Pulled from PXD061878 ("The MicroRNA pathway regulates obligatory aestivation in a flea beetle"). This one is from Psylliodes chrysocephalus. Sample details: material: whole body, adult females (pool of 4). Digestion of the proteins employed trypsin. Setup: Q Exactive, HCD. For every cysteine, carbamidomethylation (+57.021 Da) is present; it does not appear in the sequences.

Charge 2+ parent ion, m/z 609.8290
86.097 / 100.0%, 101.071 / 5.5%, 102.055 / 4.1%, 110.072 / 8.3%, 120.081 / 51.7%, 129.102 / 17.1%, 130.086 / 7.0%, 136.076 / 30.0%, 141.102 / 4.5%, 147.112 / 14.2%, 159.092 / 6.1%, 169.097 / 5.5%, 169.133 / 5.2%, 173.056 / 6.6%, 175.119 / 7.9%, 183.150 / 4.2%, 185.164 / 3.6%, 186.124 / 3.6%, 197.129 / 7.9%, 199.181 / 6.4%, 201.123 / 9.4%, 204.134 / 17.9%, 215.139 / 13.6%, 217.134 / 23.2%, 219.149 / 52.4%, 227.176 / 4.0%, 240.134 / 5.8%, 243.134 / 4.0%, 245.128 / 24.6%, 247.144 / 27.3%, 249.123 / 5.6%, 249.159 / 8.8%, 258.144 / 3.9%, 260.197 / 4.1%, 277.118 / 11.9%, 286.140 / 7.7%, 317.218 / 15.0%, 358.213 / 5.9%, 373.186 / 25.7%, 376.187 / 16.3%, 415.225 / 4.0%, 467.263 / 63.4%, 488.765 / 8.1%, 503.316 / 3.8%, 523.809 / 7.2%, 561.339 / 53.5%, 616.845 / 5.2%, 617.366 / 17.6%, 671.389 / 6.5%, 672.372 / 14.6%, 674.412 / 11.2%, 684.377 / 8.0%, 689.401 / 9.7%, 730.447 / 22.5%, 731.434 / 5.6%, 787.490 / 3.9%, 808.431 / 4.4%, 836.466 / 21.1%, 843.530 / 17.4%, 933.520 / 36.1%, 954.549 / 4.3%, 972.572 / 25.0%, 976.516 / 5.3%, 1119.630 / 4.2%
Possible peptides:
1) GDLPFQPFLGK, probability 99%
Chemical formula: C59H87N13O15 | Error: -0.8 ppm | Cleavages seen: 8 of 10 | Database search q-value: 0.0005 | Source protein: Rieske domain-containing protein (PSYICH_LOCUS3349, A0A9P0CKT7) | Position in protein: 325-335 | Protein's organism: Psylliodes chrysocephalus | Observed mass: 1217.643 Da | Stretches of unproven order: G1-D2, P7-F8
Fragment matches:
86.097 / 100.0% immonium L/I, 101.071 / 5.5% immonium Q, 102.055 / 4.1% none, 110.072 / 8.3% none, 120.081 / 51.7% immonium F, 129.102 / 17.1% y1-18, 130.086 / 7.0% y1-17, 136.076 / 30.0% none, 141.102 / 4.5% none, 147.112 / 14.2% y1, 159.092 / 6.1% none, 169.097 / 5.5% none, 169.133 / 5.2% none, 173.056 / 6.6% b2, 175.119 / 7.9% none, 183.150 / 4.2% none, 185.164 / 3.6% none, 186.124 / 3.6% y2-18, 197.129 / 7.9% none, 199.181 / 6.4% none, 201.123 / 9.4% none, 204.134 / 17.9% y2, 215.139 / 13.6% none, 217.134 / 23.2% int(PF-28), 219.149 / 52.4% none, 227.176 / 4.0% none, 240.134 / 5.8% none, 243.134 / 4.0% none, 245.128 / 24.6% int(PF), 247.144 / 27.3% none, 249.123 / 5.6% none, 249.159 / 8.8% none, 258.144 / 3.9% a3, 260.197 / 4.1% none, 277.118 / 11.9% none, 286.140 / 7.7% b3, 317.218 / 15.0% y3, 358.213 / 5.9% int(LPF), 373.186 / 25.7% int(PFQ), 376.187 / 16.3% none, 415.225 / 4.0% none, 467.263 / 63.4% y8^2, 488.765 / 8.1% none, 503.316 / 3.8% none, 523.809 / 7.2% y9^2, 561.339 / 53.5% y5, 616.845 / 5.2% none, 617.366 / 17.6% none, 671.389 / 6.5% none, 672.372 / 14.6% y6-17, 674.412 / 11.2% none, 684.377 / 8.0% none, 689.401 / 9.7% y6, 730.447 / 22.5% none, 731.434 / 5.6% none, 787.490 / 3.9% none, 808.431 / 4.4% none, 836.466 / 21.1% y7, 843.530 / 17.4% none, 933.520 / 36.1% y8, 954.549 / 4.3% none, 972.572 / 25.0% none, 976.516 / 5.3% none, 1119.630 / 4.2% none
Another precursor seems to contribute: VFEILNSVGIK [z=2] - b2 247.144, y2 260.197, b3 376.187, y5 503.316, y6 617.366, y7 730.447, y8 843.530, y9 972.572